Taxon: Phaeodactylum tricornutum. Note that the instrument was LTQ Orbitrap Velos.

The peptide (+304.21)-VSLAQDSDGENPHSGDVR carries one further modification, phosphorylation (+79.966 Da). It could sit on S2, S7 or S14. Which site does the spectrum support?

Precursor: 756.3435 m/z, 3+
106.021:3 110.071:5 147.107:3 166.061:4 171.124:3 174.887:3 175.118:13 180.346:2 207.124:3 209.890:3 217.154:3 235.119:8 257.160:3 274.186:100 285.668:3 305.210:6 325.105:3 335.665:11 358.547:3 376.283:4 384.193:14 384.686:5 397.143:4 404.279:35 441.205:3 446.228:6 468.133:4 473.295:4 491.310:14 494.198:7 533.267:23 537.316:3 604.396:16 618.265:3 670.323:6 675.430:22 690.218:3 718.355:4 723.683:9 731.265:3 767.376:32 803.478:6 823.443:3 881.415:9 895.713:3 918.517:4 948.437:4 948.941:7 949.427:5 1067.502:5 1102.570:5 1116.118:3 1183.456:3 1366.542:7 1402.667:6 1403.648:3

The location is S7: (+304.21)-VSLAQDS(+79.97)DGENPHSGDVR. b(2) at 491.310, b(3) at 604.396 and b(4) at 675.430 can be matched with the modification on S7, but not with it on S2. The signal assigned to y(7)(2+) at 384.193, y(5) at 533.267 and y(7) at 767.376 is compatible with S7 and not with S14.

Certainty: confident
Fragment assignments:
- 110.071: imm. H
- 175.118: y(1)
- 207.124: int PH-CO
- 235.119: int PH
- 257.160: y(2)-NH3
- 274.186: y(2)
- 305.210: whole tag
- 335.665: y(6)(2+)
- 376.283: a(1)
- 384.193: y(7)(2+)
- 397.143: int HSGD
- 404.279: b(1)
- 446.228: y(4)
- 473.295: b(2)-H2O
- 491.310: b(2)
- 494.198: int PHSGD
- 533.267: y(5)
- 604.396: b(3)
- 670.323: y(6)
- 675.430: b(4)
- 723.683: p-H3PO4(3+)
- 767.376: y(7)
- 803.478: b(5)
- 881.415: y(8)
- 918.517: b(6)
- 948.437: b(16)-H3PO4(2+)
- 948.941: b(16)-H3PO4(2+) isotope
- 949.427: b(16)-H3PO4(2+) 2nd isotope
- 1102.570: b(8)-H3PO4
- 1366.542: y(13)-H3PO4
- 1402.667: b(11)-H3PO4
- 1403.648: b(11)-H3PO4 isotope